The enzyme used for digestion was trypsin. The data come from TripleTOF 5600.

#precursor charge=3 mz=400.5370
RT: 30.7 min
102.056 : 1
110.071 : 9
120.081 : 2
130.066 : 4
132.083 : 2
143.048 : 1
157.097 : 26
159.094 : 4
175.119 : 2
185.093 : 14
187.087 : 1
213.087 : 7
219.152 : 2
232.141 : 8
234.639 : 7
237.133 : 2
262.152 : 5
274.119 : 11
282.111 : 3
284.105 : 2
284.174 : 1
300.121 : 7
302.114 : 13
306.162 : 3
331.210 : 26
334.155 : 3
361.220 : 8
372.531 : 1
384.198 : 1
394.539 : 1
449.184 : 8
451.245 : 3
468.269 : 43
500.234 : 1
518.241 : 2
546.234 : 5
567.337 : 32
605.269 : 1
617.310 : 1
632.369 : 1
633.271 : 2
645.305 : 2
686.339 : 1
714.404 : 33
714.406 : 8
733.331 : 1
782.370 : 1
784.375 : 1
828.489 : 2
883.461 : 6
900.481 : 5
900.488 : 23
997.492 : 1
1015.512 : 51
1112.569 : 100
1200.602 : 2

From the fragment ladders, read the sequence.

In neutral form, the 3+ precursor at m/z 400.5370 has a mass of 1198.589 Da.

With water plus a proton (19.018) as the starting point, the y ladder from the C-terminus reads:
y1 175.119: +156.101 = R
y2 232.141: +57.022 = G
y3 331.210: +99.069 = V
y4 468.269: +137.059 = H
y5 567.337: +99.068 = V
y6 714.404: +147.067 = F
y7 900.481: +186.077 = W
y8 1015.512: +115.031 = D
y9 1112.569: +97.057 = P
Last y ion to MH+: 87.03 = S

Take a proton (1.007) as the start and read the b series from the N-terminus:
b2 185.093: +184.086 = possibly P + S (order not shown)
b3 300.121: +115.028 = D
b5 633.271: +333.150 = possibly F + W (order not shown)

Record: peptide SPDWFVHVGR, matched; mass 1198.588 Da, calculated.

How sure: 0.99
Fragment annotation: 110.071 [immonium H], 120.081 [immonium F], 157.097 [a2], 159.094 [immonium W], 175.119 [y1], 185.093 [b2], 213.087 [internal-PD], 232.141 [y2], 234.639 [y4++], 237.133 [internal-VH], 274.119 [internal-DW-CO], 282.111 [b3-H2O], 284.174 [y5++], 300.121 [b3], 302.114 [internal-DW], 306.162 [internal-WF-CO], 331.210 [y3], 334.155 [internal-WF], 394.539 [p-H2O+++], 449.184 [internal-DWF], 451.245 [y4-NH3], 468.269 [y4], 546.234 [internal-PDWF], 567.337 [y5], 605.269 [a5], 633.271 [b5], 645.305 [internal-PDWFV], 714.404 [y6], 782.370 [internal-PDWFVH], 883.461 [y7-NH3], 900.481 [y7], 997.492 [y8-H2O], 1015.512 [y8], 1112.569 [y9]